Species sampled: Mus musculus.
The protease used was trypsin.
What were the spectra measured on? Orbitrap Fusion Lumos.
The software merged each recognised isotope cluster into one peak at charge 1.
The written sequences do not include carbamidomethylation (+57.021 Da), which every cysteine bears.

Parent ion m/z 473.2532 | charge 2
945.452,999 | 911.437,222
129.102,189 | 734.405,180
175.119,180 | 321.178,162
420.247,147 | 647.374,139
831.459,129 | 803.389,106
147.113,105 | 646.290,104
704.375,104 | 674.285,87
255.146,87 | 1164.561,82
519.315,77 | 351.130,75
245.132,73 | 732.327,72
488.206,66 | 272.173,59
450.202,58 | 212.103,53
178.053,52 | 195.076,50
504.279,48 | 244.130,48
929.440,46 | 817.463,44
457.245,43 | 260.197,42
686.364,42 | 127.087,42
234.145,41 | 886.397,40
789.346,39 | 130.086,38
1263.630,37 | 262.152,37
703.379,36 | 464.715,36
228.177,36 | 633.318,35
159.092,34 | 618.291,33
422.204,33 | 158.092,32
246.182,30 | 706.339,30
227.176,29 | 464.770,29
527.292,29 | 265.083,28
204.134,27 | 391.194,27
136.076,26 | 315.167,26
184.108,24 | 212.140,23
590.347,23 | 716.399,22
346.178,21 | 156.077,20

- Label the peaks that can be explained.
    147.113 y1 +K
  234.145 y2 +S
  321.178 y3 +S
  420.247 y4 +V
  519.315 y5 +V
  590.347 y6 +A
  647.374 y7 +G
  734.405 y8 +S
  831.459 y9 +P
  212.103 b2 +NP
  129.102 y1-18
  130.086 y1-17
  716.399 y8-18
  195.076 b2-17
  184.108 a2
  315.167 internal SGAV

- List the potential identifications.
  NPSGAVVSSK
Confidence in the match: almost certain

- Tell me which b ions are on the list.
  b2.

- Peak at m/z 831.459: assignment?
  The identity of the m/z 831.459 peak is y9: the last 9 residues (PSGAVVSSK), charge 1+.

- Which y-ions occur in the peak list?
  y1, y2, y3, y4, y5, y6, y7, y8 and y9.